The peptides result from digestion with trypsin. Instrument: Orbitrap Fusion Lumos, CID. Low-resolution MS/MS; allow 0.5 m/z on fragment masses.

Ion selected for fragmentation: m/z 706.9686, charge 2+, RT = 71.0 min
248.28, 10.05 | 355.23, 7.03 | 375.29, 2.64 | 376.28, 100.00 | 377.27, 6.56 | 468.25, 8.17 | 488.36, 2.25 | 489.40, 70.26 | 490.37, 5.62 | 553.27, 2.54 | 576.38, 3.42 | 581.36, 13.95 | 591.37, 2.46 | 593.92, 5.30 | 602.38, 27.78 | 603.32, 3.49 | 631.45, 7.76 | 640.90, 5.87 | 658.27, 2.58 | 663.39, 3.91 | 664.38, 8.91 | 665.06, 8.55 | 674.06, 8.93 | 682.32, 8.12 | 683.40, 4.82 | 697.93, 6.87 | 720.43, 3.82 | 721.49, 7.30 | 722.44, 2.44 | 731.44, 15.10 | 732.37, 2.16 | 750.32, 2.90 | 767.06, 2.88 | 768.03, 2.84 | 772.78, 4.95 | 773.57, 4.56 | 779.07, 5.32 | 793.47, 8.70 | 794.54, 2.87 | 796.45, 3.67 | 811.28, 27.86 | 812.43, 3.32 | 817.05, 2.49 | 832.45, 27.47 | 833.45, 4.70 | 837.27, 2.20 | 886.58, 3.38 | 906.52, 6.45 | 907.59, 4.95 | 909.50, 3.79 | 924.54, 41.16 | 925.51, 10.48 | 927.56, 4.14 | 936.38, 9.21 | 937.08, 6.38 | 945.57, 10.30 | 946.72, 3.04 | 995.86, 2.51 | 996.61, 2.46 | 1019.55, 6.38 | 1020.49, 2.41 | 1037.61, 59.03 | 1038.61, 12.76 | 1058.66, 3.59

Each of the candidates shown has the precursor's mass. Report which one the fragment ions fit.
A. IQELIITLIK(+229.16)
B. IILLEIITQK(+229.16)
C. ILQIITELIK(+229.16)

C

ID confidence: confident, 99%
Matched peaks: y1 = 376.28 | y2 = 489.40 | y3 = 602.38 | y4 = 731.44 | y5 = 832.45 | y6 = 945.57 | y7 = 1058.66 | y8++ = 593.92 | b3 = 355.23 | b4 = 468.25 | b5 = 581.36 | b6 = 682.32 | b8 = 924.54 | b9 = 1037.61 | y6-H2O = 927.56 | b6-H2O = 664.38 | b7-H2O = 793.47 | b8-H2O = 906.52 | b9-H2O = 1019.55 | parent-H2O++ = 697.93 | y1 iso1 = 377.27 | y2 iso1 = 490.37 | y3 iso1 = 603.32 | y4 iso1 = 732.37 | y5 iso1 = 833.45 | b8 iso1 = 925.51 | y6 iso1 = 946.72 | b9-H2O iso1 = 1020.49 | b9 iso1 = 1038.61